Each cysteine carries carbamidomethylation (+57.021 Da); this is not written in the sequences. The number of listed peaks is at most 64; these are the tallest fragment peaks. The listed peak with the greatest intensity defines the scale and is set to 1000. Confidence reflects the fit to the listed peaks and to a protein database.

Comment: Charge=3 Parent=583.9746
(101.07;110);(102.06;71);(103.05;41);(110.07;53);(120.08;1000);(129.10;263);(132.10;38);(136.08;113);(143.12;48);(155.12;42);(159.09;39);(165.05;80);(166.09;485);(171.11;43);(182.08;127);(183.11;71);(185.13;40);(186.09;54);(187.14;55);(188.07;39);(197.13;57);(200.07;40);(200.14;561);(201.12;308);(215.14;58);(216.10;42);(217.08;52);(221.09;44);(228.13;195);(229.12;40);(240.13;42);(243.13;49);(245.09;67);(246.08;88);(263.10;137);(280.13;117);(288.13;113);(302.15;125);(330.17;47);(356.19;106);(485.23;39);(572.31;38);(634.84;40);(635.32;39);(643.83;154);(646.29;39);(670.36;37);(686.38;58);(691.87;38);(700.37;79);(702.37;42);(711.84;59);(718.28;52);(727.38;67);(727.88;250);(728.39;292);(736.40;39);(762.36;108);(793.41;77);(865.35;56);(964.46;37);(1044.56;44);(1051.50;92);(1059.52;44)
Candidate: NLQEKSKLESELANF
ID confidence: firm, 99%
Chemical formula: C76H124N20O27; Calculated monoisotopic mass: 1748.8945 Da; Error: +4.3 ppm; Bonds covered: 6 of 14; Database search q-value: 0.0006; Protein: Structural maintenance of chromosomes protein 1A (SMC1A, Q14683); Residues: 730-744
Peak labels:
(101.07;110) = imm. Q;(102.06;71) = imm. E;(103.05;41) = ?;(110.07;53) = ?;(120.08;1000) = imm. F;(129.10;263) = ?;(132.10;38) = ?;(136.08;113) = ?;(143.12;48) = ?;(155.12;42) = ?;(159.09;39) = ?;(165.05;80) = ?;(166.09;485) = y1;(171.11;43) = ?;(182.08;127) = ?;(183.11;71) = ?;(185.13;40) = internal LA;(186.09;54) = internal AN;(187.14;55) = ?;(188.07;39) = ?;(197.13;57) = ?;(200.07;40) = ?;(200.14;561) = a2;(201.12;308) = ?;(215.14;58) = internal LE-CO;(216.10;42) = ?;(217.08;52) = internal ES;(221.09;44) = ?;(228.13;195) = b2;(229.12;40) = ?;(240.13;42) = ?;(243.13;49) = internal LE;(245.09;67) = ?;(246.08;88) = ?;(263.10;137) = y2-NH3;(280.13;117) = y2;(288.13;113) = ?;(302.15;125) = ?;(330.17;47) = ?;(356.19;106) = b3;(485.23;39) = b4;(572.31;38) = ?;(634.84;40) = ?;(635.32;39) = b11-NH3 2+;(643.83;154) = b11 2+;(646.29;39) = ?;(670.36;37) = ?;(686.38;58) = ?;(691.87;38) = ?;(700.37;79) = ?;(702.37;42) = ?;(711.84;59) = ?;(718.28;52) = ?;(727.38;67) = b13-NH3 2+;(727.88;250) = ?;(728.39;292) = ?;(736.40;39) = ?;(762.36;108) = ?;(793.41;77) = ?;(865.35;56) = ?;(964.46;37) = ?;(1044.56;44) = ?;(1051.50;92) = ?;(1059.52;44) = ?
Likely also present: DITNEKSFDNIRNW [z=3] - 229.12 [b2], 330.17 [b3], 702.37 [y5], 964.46 [y7], 1051.50 [y8]

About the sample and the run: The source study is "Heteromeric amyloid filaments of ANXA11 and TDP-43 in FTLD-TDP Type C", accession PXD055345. Species: Homo sapiens. Sample conditions: material: prefrontal cortex, sarkosyl-insoluble filament extract; clinical group: FTLD-TDP type C; extract: sarkosyl-insoluble, chymotrypsin digest; fraction: 3. The peptides come from proteins digested with chymotrypsin. MS2 spectra: HCD, acquired on Q Exactive Plus.